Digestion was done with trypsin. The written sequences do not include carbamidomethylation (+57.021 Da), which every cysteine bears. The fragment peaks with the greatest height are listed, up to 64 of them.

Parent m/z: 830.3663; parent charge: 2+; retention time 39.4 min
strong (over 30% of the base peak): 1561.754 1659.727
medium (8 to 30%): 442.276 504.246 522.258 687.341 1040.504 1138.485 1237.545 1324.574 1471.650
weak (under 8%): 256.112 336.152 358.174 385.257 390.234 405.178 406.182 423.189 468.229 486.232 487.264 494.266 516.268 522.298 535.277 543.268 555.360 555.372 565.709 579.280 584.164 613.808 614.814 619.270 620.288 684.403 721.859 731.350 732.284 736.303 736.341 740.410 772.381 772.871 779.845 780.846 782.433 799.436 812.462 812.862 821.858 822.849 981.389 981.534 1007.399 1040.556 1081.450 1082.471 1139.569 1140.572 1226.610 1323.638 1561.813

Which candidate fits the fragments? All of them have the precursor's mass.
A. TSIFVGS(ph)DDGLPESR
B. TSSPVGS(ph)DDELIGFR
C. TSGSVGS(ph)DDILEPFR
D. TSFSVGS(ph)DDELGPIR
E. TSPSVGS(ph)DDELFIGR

Which one? D, TSFSVGS(ph)DDELGPIR. The counts of b and y ions that match are 3 for A, 3 for B, 3 for C, 17 for D and 3 for E.

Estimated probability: 99%
Peak assignments: 336.152 b3, 385.257 y3, 405.178 b4-H2O, 423.189 b4, 442.276 y4, 504.246 b5-H2O, 522.258 b5, 555.360 y5, 579.280 b6, 613.808 y12-H3PO4++, 619.270 y11++, 684.403 y6, 687.341 y13-H3PO4++, 736.341 y13++, 779.845 y14++, 799.436 y7, 821.858 parent-NH3++, 1007.399 b10-H3PO4, 1040.504 y10-H3PO4, 1081.450 y9, 1138.485 y10, 1139.569 y11-H3PO4, 1226.610 y12-H3PO4, 1237.545 y11, 1324.574 y12, 1471.650 y13, 1659.727 parent